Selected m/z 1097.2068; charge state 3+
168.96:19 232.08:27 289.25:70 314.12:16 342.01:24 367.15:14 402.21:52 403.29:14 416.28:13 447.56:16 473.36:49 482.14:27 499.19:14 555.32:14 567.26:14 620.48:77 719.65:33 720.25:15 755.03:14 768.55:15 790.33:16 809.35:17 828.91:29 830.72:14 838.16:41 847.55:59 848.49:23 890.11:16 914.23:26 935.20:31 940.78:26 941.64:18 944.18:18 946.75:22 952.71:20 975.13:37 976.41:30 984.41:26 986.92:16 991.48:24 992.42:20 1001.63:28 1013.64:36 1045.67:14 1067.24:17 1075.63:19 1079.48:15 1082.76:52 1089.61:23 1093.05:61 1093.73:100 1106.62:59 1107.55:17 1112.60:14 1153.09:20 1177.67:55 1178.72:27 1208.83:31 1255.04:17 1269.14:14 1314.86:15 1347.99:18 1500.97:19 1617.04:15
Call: SIAEIAREEGEDLSDPESALAC(cam)VQVFALGGR
Confidence: 0.90
PTMs: carbamidomethylation on C22; Elemental formula: C139H225N39O51S; Calculated monoisotopic mass: 3288.5932 Da; Error: +1.6 ppm; Share of listed intensity explained: 38%; Backbone bonds with an ion: 11 of 30; Precursor neutral mass: 3288.599 Da; Order taken from the database: S1-D15, P16-L20, G30-R31
Peak identities:
168.96:19[?] 232.08:27[y2] 289.25:70[y3] 314.12:16[?] 342.01:24[?] 367.15:14[?] 402.21:52[y4] 403.29:14[y4 13C] 416.28:13[?] 447.56:16[?] 473.36:49[y5] 482.14:27[?] 499.19:14[?] 555.32:14[?] 567.26:14[?] 620.48:77[y6] 719.65:33[y7] 720.25:15[?] 755.03:14[?] 768.55:15[?] 790.33:16[?] 809.35:17[?] 828.91:29[?] 830.72:14[?] 838.16:41[y16 2+] 847.55:59[y8] 848.49:23[y8 13C] 890.11:16[?] 914.23:26[?] 935.20:31[?] 940.78:26[?] 941.64:18[?] 944.18:18[?] 946.75:22[y9] 952.71:20[?] 975.13:37[?] 976.41:30[?] 984.41:26[?] 986.92:16[?] 991.48:24[b19-H2O 2+] 992.42:20[?] 1001.63:28[?] 1013.64:36[?] 1045.67:14[?] 1067.24:17[?] 1075.63:19[?] 1079.48:15[?] 1082.76:52[?] 1089.61:23[y10-NH3] 1093.05:61[?] 1093.73:100[?] 1106.62:59[y10] 1107.55:17[y10 13C] 1112.60:14[?] 1153.09:20[?] 1177.67:55[y11] 1178.72:27[y11 13C] 1208.83:31[?] 1255.04:17[?] 1269.14:14[?] 1314.86:15[?] 1347.99:18[?] 1500.97:19[?] 1617.04:15[?]

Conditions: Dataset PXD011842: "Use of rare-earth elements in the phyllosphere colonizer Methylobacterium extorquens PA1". Sample organism: Methylorubrum extorquens PA1. The sample: strain: PA1; material: bacterial cells; setting: in planta (Arabidopsis thaliana phyllosphere). Proteins were cut into peptides with trypsin. Fragmentation was carried out by HCD, with Orbitrap Fusion as the instrument. Expect fragment mass errors of up to 0.5 m/z.